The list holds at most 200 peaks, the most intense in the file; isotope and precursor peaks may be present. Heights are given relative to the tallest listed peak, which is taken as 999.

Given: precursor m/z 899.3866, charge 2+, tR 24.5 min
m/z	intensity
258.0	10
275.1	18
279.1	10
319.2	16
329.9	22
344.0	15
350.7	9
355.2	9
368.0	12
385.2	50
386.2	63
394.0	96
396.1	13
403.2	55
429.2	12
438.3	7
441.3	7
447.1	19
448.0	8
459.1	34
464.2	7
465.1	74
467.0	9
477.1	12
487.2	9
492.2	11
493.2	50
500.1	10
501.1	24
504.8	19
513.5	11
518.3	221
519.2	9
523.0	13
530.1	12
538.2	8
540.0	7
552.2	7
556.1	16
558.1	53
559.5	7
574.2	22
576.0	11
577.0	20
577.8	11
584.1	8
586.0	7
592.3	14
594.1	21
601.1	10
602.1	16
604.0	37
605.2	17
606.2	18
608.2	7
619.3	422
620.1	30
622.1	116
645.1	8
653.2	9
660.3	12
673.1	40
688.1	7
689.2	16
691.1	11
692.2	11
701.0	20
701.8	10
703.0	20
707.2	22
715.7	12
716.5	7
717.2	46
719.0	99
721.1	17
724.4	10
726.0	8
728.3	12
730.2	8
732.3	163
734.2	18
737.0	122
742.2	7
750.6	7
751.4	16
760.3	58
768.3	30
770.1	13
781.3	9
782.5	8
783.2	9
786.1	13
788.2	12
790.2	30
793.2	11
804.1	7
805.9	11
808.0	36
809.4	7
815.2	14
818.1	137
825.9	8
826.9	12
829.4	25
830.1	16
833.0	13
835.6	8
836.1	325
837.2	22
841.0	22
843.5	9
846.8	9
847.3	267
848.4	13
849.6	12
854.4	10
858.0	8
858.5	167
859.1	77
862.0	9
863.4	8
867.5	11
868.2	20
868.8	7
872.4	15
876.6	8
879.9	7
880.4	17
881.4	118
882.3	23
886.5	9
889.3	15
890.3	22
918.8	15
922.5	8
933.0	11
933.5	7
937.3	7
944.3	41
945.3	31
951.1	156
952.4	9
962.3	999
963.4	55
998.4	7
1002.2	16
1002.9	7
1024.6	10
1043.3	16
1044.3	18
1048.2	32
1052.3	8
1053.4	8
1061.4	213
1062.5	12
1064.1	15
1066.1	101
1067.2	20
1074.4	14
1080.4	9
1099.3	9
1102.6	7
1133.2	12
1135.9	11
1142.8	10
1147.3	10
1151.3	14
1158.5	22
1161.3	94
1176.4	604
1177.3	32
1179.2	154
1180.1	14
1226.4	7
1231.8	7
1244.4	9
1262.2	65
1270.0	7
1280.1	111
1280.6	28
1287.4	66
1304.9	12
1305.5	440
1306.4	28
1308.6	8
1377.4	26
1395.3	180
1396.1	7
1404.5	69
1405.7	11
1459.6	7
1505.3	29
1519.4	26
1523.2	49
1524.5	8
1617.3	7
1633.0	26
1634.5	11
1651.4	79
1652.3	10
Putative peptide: YDDVEDVDDLTDQQK (high, 99%)
PTMs: none
Monoisotopic mass: 1796.7588 Da
Precursor error: -0.1 ppm
Bonds covered: 12 of 14
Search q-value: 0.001
Protein: Inorganic pyrophosphatase (ppa, Q9HSF3)
Position in protein: 117-131
Protein's organism: Halobacterium salinarum
Neutral mass: 1796.759 Da
Assignments: 385.2 = y3-H2O, 386.2 = y3-NH3, 394.0 = b3, 403.2 = y3, 465.1 = a4, 493.2 = b4, 501.1 = y4-NH3, 518.3 = y4, 519.2 = y4+i, 594.1 = a5, 604.0 = b5-H2O, 605.2 = b5-H2O+i, 619.3 = y5, 620.1 = y5+i, 622.1 = b5, 703.0 = y12²⁺, 719.0 = b6-H2O, 732.3 = y6, 737.0 = b6, 760.3 = y13²⁺, 818.1 = b7-H2O, 829.4 = y7-H2O, 836.1 = b7, 837.2 = b7+i, 847.3 = y7, 848.4 = y7+i, 890.3 = parent-H2O²⁺, 944.3 = y8-H2O, 951.1 = b8, 962.3 = y8, 963.4 = y8+i, 1048.2 = b9-H2O, 1061.4 = y9, 1062.5 = y9+i, 1066.1 = b9, 1067.2 = b9+i, 1158.5 = y10-H2O, 1161.3 = b10-H2O, 1176.4 = y10, 1177.3 = y10+i, 1179.2 = b10, 1180.1 = b10+i, 1280.1 = b11, 1287.4 = y11-H2O, 1305.5 = y11, 1306.4 = y11+i, 1377.4 = b12-H2O, 1395.3 = b12, 1396.1 = b12+i, 1404.5 = y12, 1405.7 = y12+i, 1519.4 = y13, 1651.4 = b14, 1652.3 = b14+i

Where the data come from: Organisms in this study: Halobacterium salinarum and Homo sapiens. Sample conditions: strain: NRC-1; material: gas vesicle-depleted cell lysate; medium: complex Halobacterium medium with trace metals (CM+). The proteins were cleaved with trypsin. Run on LTQ Orbitrap, fragmented with CID. Expect fragment mass errors of up to 0.5 m/z.